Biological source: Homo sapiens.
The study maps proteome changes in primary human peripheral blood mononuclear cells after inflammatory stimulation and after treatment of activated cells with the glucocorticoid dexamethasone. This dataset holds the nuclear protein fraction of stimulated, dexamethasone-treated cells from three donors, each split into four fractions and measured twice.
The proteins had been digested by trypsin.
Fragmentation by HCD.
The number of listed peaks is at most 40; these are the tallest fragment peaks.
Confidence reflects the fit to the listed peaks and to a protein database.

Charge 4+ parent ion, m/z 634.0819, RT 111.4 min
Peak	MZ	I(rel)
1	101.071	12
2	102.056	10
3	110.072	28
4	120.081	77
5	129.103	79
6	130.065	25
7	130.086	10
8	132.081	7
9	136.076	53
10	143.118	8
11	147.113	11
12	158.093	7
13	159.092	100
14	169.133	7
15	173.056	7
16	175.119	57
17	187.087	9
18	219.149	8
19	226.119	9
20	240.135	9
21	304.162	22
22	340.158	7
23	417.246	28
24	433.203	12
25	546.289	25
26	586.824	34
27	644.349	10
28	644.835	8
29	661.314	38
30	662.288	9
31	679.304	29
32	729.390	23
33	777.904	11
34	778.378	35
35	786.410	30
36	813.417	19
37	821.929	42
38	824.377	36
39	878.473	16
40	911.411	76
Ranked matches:
1) DGKYSQVLANGLDNKLREDLER - 99%
PTMs: none | Molecular formula: C107H177N33O38 | Theoretical neutral mass: 2532.2932 Da | Error: +2.1 ppm | Explained intensity: 46% | Bond coverage: 11 of 21 | From protein: Small ribosomal subunit protein uS13 (RPS18, P62269) | Location: 92-113 | Species: Homo sapiens | Measured neutral mass: 2532.298 Da
What each peak is:
175.119	y1
136.076	immonium Y
821.929	y14++
661.314	y5
778.378	b7
586.824	y9++
786.410	y13++
679.304	b6
417.246	y3
729.390	y12++
304.162	y2
813.417	y14-NH3++
878.473	y15++
101.071	immonium Q
777.904	y13-NH3++
102.056	immonium E
158.093	y1-NH3
340.158	b6++
173.056	b2